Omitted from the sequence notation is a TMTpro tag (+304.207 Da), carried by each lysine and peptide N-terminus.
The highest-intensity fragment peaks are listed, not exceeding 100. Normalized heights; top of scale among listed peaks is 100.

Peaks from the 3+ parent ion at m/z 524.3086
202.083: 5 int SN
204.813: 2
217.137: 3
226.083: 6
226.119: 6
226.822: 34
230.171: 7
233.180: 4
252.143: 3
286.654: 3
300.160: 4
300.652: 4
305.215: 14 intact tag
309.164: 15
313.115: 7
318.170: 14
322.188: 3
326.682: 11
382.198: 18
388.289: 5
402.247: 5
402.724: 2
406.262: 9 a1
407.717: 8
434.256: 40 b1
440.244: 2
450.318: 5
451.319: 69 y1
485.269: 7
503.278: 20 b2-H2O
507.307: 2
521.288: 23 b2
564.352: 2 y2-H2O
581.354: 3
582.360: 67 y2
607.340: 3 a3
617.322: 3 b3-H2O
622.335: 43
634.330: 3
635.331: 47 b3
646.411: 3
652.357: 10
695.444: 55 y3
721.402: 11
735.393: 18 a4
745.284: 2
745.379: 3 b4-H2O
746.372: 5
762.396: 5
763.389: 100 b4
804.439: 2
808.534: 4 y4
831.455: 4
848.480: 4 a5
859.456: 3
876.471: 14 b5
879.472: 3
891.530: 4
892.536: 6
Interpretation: ESNQILMK, firm
Molecular formula: C56[13C]14H121N13[15N]4O20S; Precursor error: -0.4 ppm; Intensity explained: 64%; Backbone bonds with an ion: 7 of 7; Neutral mass: 1569.904 Da; Order not fixed by the main ion series: none

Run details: Source species: Bdellovibrio bacteriovorus HD100. The sample: strain: HD100 and K-12 MG1655; material: cell pellet; genotype: wild type; medium: Ca/HEPES buffer. Digestion of the proteins employed trypsin. Acquisition instrument: Orbitrap Fusion Lumos.